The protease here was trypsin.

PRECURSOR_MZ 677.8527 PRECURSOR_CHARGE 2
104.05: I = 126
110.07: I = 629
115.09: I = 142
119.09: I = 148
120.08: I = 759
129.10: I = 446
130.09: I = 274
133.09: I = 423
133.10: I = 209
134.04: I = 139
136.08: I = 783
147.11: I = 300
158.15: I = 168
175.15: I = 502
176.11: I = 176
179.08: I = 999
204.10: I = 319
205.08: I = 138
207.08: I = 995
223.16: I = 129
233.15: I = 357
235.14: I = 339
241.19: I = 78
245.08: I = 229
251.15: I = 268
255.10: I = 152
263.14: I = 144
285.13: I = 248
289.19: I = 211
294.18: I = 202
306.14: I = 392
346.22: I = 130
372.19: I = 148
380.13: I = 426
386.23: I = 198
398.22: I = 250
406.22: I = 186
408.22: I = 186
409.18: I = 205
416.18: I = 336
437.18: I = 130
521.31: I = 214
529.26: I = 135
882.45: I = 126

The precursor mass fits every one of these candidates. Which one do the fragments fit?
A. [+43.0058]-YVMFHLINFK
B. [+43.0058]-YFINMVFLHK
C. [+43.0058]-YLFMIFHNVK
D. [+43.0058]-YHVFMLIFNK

Chosen: A ([+43.0058]-YVMFHLINFK). Counting the matched b and y ions gives 8 for A, 2 for B, 2 for C and 4 for D.

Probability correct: 0.90
Ion assignments: 104.05 M immonium, 110.07 H immonium, 120.08 F immonium, 129.10 y1-H2O, 130.09 y1-NH3, 136.08 Y immonium, 147.11 y1, 179.08 a1, 207.08 b1, 223.16 int. HL-CO, 251.15 int. HL, 285.13 int. FH, 294.18 y2, 306.14 b2, 386.23 y6(2+), 398.22 int. FHL, 408.22 y3, 416.18 int. MFH, 437.18 b3, 521.31 y4, 529.26 int. MFHL